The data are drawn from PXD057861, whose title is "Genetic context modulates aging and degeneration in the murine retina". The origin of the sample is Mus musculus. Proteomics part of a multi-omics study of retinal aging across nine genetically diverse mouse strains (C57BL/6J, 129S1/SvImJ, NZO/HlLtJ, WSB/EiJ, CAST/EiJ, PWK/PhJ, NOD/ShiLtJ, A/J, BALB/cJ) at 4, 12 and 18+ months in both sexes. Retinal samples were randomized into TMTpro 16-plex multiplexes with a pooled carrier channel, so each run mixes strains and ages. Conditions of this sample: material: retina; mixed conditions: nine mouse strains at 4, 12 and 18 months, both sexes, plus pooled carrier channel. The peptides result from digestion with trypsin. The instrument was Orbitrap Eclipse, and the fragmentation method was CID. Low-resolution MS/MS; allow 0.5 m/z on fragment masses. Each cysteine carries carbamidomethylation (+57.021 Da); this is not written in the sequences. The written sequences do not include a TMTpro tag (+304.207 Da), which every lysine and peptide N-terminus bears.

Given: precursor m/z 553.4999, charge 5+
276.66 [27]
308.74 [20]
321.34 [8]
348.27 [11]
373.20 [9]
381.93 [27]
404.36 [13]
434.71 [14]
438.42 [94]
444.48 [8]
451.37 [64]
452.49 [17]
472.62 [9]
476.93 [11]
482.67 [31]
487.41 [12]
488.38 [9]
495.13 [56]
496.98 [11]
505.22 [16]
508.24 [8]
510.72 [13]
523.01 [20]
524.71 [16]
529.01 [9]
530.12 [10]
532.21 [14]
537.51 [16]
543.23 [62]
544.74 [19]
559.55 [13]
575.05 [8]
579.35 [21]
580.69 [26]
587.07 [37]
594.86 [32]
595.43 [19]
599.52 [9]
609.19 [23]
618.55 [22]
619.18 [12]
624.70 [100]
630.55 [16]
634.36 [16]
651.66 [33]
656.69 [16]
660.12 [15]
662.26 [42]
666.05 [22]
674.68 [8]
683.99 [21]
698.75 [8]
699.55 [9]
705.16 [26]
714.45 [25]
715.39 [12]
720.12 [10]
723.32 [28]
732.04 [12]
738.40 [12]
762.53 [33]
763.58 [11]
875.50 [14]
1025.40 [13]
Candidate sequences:
1) VTEQLIEAINNGDFEAYTK | confident
Modified residues: only the fixed ones | Formula: C111[13C]14H197N25[15N]4O40 | Calculated monoisotopic mass: 2762.4624 Da | Explained intensity: 25% | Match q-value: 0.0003 | Protein: Calcium/calmodulin-dependent protein kinase type II subunit delta (Camk2d, Q6PHZ2) | Residues: 353-371 | Observed mass: 2762.463 Da | Residues the ladder does not order: I6-I9, N11-T18
Fragment matches: 404.36: b1, 438.42: b5²⁺, 451.37: y1, 452.49: y1+i, 487.41: b2-H2O, 505.22: b2, 634.36: b3, 651.66: b9²⁺, 674.68: y9²⁺, 732.04: y10²⁺, 762.53: b4, 763.58: b4+i, 875.50: b5